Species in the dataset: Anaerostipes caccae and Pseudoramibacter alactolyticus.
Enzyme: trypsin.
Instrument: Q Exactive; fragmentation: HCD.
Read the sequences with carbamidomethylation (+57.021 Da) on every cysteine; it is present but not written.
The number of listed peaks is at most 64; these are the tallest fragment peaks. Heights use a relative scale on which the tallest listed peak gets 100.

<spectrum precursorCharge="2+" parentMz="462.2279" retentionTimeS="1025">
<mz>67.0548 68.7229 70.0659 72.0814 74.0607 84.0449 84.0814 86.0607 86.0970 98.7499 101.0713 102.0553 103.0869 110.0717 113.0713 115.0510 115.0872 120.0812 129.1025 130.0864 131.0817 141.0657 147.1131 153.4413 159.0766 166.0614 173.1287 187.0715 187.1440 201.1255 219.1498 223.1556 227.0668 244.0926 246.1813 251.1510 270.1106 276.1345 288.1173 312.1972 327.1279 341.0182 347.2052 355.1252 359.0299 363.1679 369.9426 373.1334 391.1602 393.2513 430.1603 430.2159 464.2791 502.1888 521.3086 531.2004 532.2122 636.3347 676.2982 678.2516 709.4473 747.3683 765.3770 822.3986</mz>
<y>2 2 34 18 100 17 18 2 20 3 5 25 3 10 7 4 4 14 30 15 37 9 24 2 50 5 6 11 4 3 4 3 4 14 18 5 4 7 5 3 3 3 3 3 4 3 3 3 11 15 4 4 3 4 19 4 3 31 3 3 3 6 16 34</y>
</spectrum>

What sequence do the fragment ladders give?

At charge 2+, a precursor m/z of 462.2279 gives a neutral mass of 922.441 Da.

y ladder as read from the C-terminus, with water plus a proton (19.018) as the base:
y1 147.1131: +128.0953 = K
y2 246.1813: +99.0682 = V
y3 393.2513: +147.0700 = F
y? 521.3086: +128.0573 = a gap (could be Q, or A + G, in either order)
y? 636.3347: +115.0261 = D
y? 765.3770: +129.0423 = E
y? 822.3986: +57.0216 = G
Intact peptide (MH+) less the final y ion: 101.05 = T

b series, reading in from the N-terminus, initial value a proton (1.007):
b2 159.0766: +158.0693 = a gap (could be A + S, or G + T, in either order)
b3 288.1173: +129.0407 = E
b? 531.2004: +243.0831 = a gap (could be D + Q, or E + N, or G + W, in either order)
The gap from the last b ion to the whole peptide (MH+, less water) is 374.24, which corresponds to an unread stretch

The steps fix TGED{128.0573}FVK, where a mass stands for residues that they leave open.

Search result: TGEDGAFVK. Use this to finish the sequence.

128.0573 Da is GA, whose residues add up to 128.059.
Whole peptide: calculated 922.440 Da, measured 922.441.

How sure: 99%
Fragment assignments:
- Imm-V, 72.08
- a1, 74.06
- Imm-E-H2O, 84.04
- Imm-K-NH3, 84.08
- Imm-E, 102.06
- Imm-F, 120.08
- y1-H2O, 129.10
- y1-NH3, 130.09
- a2, 131.08
- b2-H2O, 141.07
- y1, 147.11
- b2, 159.08
- internal-GE, 187.07
- internal-DGA, 244.09
- y2, 246.18
- b3-H2O, 270.11
- internal-GAF, 276.13
- b3, 288.12
- internal-EDGA, 373.13
- internal-DGAF, 391.16
- y3, 393.25
- y5, 521.31
- b6, 531.20
- y6, 636.33
- y7-H2O, 747.37
- y7, 765.38
- y8, 822.40